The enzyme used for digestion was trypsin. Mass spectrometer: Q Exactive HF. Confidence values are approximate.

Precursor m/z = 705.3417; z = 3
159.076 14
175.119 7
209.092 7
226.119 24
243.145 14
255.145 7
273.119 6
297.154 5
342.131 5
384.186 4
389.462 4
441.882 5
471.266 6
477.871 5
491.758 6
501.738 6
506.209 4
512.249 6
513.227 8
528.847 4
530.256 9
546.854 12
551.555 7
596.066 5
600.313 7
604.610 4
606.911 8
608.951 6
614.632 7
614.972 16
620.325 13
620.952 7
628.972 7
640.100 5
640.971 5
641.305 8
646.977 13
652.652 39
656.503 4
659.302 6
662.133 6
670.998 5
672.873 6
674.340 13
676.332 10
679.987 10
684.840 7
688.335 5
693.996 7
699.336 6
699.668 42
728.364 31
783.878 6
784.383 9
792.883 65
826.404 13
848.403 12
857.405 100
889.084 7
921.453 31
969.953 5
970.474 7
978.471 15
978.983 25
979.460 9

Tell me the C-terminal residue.
R (arginine).

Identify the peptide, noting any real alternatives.
SANKEESEKERPEEQAPR
Probability: 99%
Other possibilities: none

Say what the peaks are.
b2 159.076
y1 175.119
internal-NK 243.145
y2-NH3 255.145
b3 273.119
internal-QAP 297.154
b4-NH3 384.186
y4 471.266
y8++ 491.758
b5-H2O 512.249
b5-NH3 513.227
b5 530.256
y5 600.313
y10++ 620.325
y16+++ 652.652
b6 659.302
y11-NH3++ 676.332
y11++ 684.840
p-H2O+++ 699.336
p-NH3+++ 699.668
y12++ 728.364
y13-H2O++ 783.878
y13-H2O++ isotope 784.383
y13++ 792.883
y7 826.404
y14-H2O++ 848.403
y14++ 857.405
y15++ 921.453
y16-NH3++ 969.953
y16++ 978.471